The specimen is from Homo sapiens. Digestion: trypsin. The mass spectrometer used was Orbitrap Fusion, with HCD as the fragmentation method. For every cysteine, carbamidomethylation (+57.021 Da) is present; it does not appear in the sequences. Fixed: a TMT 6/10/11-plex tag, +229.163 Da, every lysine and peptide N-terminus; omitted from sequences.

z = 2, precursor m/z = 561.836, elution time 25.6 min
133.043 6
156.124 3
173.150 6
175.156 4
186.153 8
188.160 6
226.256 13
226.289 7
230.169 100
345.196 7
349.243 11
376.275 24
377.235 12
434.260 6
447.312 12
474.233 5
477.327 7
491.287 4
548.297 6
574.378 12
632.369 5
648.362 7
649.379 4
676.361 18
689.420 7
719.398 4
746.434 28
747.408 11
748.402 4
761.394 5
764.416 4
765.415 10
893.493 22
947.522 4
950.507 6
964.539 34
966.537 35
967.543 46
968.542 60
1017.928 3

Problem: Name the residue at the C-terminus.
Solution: K, that is, lysine.

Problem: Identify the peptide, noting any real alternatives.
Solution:
- FGGGQAK: 0.99

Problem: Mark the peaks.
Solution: y1 at 376.275, y2 at 447.312, y5 at 689.420, y6 at 746.434, b1 at 377.235, b2 at 434.260, b3 at 491.287, b4 at 548.297, b5 at 676.361, b6 at 747.408, a1 at 349.243, a5 at 648.362, a6 at 719.398, tag ion at 230.169

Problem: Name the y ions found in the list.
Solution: y1, y2, y5 and y6.

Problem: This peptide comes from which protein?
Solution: Methionine--tRNA ligase, cytoplasmic (MARS1, P56192), residues 817 to 823.

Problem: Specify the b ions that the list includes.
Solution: b1, b2, b3, b4, b5 and b6.

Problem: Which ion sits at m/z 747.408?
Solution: The ion b6 accounts for m/z 747.408: the first 6 residues (FGGGQA), charge 1+.